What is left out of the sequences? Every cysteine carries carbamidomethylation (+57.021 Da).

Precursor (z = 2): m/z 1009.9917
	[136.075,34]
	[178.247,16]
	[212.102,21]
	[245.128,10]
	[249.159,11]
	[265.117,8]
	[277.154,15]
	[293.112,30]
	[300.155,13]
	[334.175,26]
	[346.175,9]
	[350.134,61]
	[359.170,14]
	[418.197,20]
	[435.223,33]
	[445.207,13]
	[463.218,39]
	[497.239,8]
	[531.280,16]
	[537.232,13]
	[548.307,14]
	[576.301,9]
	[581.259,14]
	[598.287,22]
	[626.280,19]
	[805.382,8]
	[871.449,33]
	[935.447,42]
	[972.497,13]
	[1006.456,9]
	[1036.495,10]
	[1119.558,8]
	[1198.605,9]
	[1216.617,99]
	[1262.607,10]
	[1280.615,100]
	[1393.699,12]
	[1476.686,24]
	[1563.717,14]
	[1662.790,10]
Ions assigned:
y5: 537.232
y9: 935.447
y10 +T: 1036.495
y12 +PF: 1280.615
y13 +I: 1393.699
b2 +YE: 293.112
b3 +G: 350.134
b4 +L: 463.218
b5 +Y: 626.280
y9-CH4SO: 871.449
y10-CH4SO: 972.497
y11-CH4SO: 1119.558
y12-CH4SO: 1216.617
y12-H2O: 1262.607
b4-H2O: 445.207
a2: 265.117
a4: 435.223
a5: 598.287
int. PF: 245.128
int. LY-CO: 249.159
int. LY: 277.154
int. EGL: 300.155
int. GLY: 334.175
int. PFT: 346.175
Y immonium: 136.075
Rank 1: YEGLYIPFTPTSIM(+15.99)DGAK [90%]
Mods: oxidation on M14 | Molecular formula: C93H139N19O29S | Calculated monoisotopic mass: 2017.9707 Da | Precursor mass error: -0.9 ppm | Share of listed intensity explained: 77% | Bonds covered: 8 of 17 | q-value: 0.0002

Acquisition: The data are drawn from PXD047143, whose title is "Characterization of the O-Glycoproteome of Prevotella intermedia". Sample: Prevotella intermedia ATCC 25611 = DSM 20706. Conditions of this sample: strain: ATCC 25611. For digestion, trypsin was used. Mass spectrometer used: Orbitrap Fusion Lumos.